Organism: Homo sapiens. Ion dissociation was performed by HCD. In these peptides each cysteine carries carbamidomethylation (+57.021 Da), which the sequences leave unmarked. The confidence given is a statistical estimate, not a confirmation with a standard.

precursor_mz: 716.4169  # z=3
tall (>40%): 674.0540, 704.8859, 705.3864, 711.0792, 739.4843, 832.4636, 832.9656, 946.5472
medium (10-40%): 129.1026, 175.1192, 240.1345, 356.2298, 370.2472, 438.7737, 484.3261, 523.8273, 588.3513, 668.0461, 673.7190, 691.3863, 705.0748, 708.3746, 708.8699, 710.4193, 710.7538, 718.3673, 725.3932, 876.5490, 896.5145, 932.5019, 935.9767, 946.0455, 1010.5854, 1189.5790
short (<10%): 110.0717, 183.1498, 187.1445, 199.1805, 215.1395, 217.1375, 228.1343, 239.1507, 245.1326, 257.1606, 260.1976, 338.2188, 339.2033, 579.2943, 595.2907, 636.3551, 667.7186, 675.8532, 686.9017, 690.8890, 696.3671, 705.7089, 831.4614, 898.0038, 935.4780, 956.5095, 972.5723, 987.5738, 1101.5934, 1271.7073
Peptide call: KQVKPYVEEGLHPQIIIR
Conf.: good, 90%
Chemical formula: C99H163N27O26 | Theoretical neutral mass: 2146.2263 Da | Protein match: T-complex protein 1 subunit eta (CCT7, Q99832) | Position in protein: 106-123
Fragment matches: y1 (175.1192) | y6 (739.4843) | y6^2 (370.2472) | y7 (876.5490) | y7^2 (438.7737) | y9^2 (523.8273) | y10^2 (588.3513) | y14^2 (832.4636) | y15^2 (896.5145) | y16^2 (946.0455) | y17^3 (673.7190) | b2 (257.1606) | b3 (356.2298) | b4 (484.3261) | b9 (1101.5934) | b11 (1271.7073) | b11^2 (636.3551) | b12^2 (704.8859) | b2-18 (239.1507) | b2-17 (240.1345) | b3-18 (338.2188) | b3-17 (339.2033) | b12-17^2 (696.3671) | precursor-18^3 (710.4193) | int(QV) (228.1343) | imm. H (110.0717) | b12^2 isotope (705.3864) | y14^2 isotope (832.9656) | y16^2 isotope (946.5472)